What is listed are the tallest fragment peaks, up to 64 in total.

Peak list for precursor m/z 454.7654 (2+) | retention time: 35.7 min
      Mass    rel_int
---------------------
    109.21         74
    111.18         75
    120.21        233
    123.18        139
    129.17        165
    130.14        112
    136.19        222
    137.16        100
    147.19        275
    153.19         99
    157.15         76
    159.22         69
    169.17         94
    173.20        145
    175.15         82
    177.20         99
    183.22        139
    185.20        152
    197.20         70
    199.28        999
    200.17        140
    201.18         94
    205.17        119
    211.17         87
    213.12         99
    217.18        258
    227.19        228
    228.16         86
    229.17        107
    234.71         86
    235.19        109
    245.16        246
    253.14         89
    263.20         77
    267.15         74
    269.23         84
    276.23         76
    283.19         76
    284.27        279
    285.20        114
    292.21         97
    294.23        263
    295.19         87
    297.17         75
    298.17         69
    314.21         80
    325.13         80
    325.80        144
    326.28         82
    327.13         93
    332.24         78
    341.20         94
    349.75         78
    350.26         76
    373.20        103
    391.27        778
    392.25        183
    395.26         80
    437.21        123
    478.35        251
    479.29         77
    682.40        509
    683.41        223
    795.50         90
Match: LIGFSPFK, probability 99%
Monoisotopic mass: 907.5167 Da
Precursor mass error: -0.5 ppm
Intensity explained: 47%
Bonds covered: 7 of 7
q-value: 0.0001
Protein: Nucleolar protein 56 (LOC100578005, A0A7M7GFA0)
Residues: 48-55
Protein's organism: Apis mellifera
Neutral mass: 907.516 Da
Fragment annotation: a2 (199.28), y3 (391.27), y6 (682.40), b3 (284.27), y1 (147.19), y2 (294.23), y4 (478.35), imm. F (120.21), b2 (227.19), y6 isotope (683.41), y3 isotope (392.25), y1-H2O (129.17), y7 (795.50), y4 isotope (479.29), y2-H2O (276.23)

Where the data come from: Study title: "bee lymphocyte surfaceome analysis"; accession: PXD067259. The material is from Apis mellifera. Experimental condition: material: hemocytes; extract: cell-surface tryptic shaving peptides. The protease here was trypsin. Instrument = Orbitrap Exploris 240; fragmentation = HCD. Fragment m/z values are accurate only to about 0.5.